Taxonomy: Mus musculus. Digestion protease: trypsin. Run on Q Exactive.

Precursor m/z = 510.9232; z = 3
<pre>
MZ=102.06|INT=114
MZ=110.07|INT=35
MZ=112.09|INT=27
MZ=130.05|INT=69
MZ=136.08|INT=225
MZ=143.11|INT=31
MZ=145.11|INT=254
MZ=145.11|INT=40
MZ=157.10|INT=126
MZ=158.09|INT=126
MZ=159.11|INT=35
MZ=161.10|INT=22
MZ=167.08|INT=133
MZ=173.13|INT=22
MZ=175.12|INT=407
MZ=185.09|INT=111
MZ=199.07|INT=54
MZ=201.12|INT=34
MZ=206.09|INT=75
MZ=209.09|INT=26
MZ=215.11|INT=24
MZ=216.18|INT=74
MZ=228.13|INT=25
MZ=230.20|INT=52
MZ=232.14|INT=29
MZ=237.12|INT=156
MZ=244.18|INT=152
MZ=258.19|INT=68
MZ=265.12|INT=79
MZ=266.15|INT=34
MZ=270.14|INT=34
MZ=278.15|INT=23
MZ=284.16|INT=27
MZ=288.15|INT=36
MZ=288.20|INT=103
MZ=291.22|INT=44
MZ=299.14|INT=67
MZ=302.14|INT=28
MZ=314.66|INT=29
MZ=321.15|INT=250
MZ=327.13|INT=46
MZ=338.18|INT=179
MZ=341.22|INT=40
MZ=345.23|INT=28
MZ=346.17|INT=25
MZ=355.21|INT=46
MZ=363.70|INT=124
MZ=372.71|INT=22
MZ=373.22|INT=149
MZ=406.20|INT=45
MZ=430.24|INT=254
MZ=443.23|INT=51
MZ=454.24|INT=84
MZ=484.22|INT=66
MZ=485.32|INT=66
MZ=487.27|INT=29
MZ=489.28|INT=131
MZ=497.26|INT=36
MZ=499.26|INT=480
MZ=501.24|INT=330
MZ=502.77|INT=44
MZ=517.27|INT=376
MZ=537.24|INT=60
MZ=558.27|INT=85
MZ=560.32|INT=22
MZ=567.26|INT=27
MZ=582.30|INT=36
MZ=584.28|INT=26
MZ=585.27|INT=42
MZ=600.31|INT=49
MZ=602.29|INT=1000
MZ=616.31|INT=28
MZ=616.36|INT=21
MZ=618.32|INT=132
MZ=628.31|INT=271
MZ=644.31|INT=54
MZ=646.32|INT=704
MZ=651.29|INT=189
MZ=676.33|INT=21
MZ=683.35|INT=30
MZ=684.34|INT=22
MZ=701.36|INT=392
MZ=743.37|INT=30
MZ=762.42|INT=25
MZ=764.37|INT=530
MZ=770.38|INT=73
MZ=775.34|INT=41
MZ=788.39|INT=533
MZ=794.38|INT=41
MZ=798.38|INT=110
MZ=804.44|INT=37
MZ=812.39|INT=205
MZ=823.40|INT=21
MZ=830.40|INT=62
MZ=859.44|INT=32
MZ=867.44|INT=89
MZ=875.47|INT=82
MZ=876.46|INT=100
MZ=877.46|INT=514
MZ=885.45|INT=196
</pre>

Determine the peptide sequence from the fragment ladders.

Precursor: m/z 510.9232; charge: 3+; neutral mass: 1529.748 Da.

Series: y; read from: C-terminus; start: water plus a proton (19.018):
y1 175.12: +156.10 = R
y2 338.18: +163.06 = Y
y3 501.24: +163.06 = Y
y4 602.29: +101.05 = T
y5 701.36: +99.07 = V
y6 788.39: +87.03 = S
y7 885.45: +97.06 = P
From the final y ion to the full peptide (MH+): 645.31 = a gap (residues unknown)

b series from the N-terminal end, starting value H+ (1.007):
b1 244.18: +243.17 = V with the terminal +144.10
b2 373.22: +129.04 = E
b3 430.24: +57.02 = G
b4 517.27: +87.03 = S
b5 646.32: +129.05 = E
b6 743.37: +97.05 = P
b7 830.40: +87.03 = S

Answer: the peptide is [iTRAQ4plex]-VEGSEPSVTYYR, with calculated mass 1529.748 Da.

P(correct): 99%
Identified fragments: immonium E (102.06); immonium R-17 (112.09); immonium Y (136.08); whole tag (145.11); int. PS-28 (157.10); y1-17 (158.09); int. PS-18 (167.08); int. VT-28 (173.13); y1 (175.12); int. PS (185.09); int. VT (201.12); a1 (216.18); int. TY-28 (237.12); b1 (244.18); int. TY (265.12); int. PSV-18 (266.15); int. SVT-18 (270.14); int. PSV (284.16); int. SVT (288.15); int. YY-28 (299.14); y2-17 (321.15); int. YY (327.13); y2 (338.18); a2 (345.23); b2-18 (355.21); b2 (373.22); b3 (430.24); y7^2 (443.23); y3-17 (484.22); a4 (489.28); b4-18 (499.26); y3 (501.24); b4 (517.27); y4-18 (584.28); y4-17 (585.27); y4 (602.29); a5 (618.32); b5-18 (628.31); b5 (646.32); y5-18 (683.35); y5-17 (684.34); y5 (701.36); b6 (743.37); y6-18 (770.38); y6 (788.39); b7-18 (812.39); b7 (830.40); y7-18 (867.44); y7 (885.45)